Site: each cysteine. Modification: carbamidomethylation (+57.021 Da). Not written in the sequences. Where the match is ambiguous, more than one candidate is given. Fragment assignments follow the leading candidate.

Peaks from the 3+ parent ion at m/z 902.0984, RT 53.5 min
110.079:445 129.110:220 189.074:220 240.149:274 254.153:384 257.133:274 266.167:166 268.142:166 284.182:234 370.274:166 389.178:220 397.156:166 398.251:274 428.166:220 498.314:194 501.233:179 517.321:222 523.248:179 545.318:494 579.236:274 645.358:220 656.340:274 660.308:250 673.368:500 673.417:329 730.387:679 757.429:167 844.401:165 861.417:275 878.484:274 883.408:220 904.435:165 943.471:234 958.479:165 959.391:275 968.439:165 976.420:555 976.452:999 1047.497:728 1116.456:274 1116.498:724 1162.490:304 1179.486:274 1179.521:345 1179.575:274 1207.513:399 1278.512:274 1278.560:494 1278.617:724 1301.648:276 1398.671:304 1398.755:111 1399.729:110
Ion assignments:
284.182 → y(2) +HK
498.314 → y(4) +LT
757.429 → y(7) +SAT
943.471 → y(9) +GE
1301.648 → y(13)
1398.755 → y(14) +P
398.251 → b(3) +RQI
545.318 → b(4) +F
673.368 → b(5) +Q
730.387 → b(6) +G
861.417 → b(7) +M
976.452 → b(8) +D
1047.497 → b(9) +A
1207.513 → b(10) +C
268.142 → b(2)-NH3
656.340 → b(5)-NH3
844.401 → b(7)-NH3
958.479 → b(8)-H2O
129.110 → a(1)
517.321 → a(4)
1179.521 → a(10)
Interpretation: RQIFQGMDACVPVGTTGESATLTHK, 99%
Monoisotopic mass: 2703.3109 Da; Error: -13.9 ppm; Explained intensity: 43%; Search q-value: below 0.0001; Source protein: 4-hydroxy-tetrahydrodipicolinate synthase (dapA, O25657); Location: 30-54; Taxon: Helicobacter pylori; Residues whose order the peaks leave open: R1-I3, V13-T16, G17-E18, S19-T21, L22-T23, H24-K25

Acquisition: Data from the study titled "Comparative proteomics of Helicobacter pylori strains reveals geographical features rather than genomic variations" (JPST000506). Protein digestion was performed with trypsin.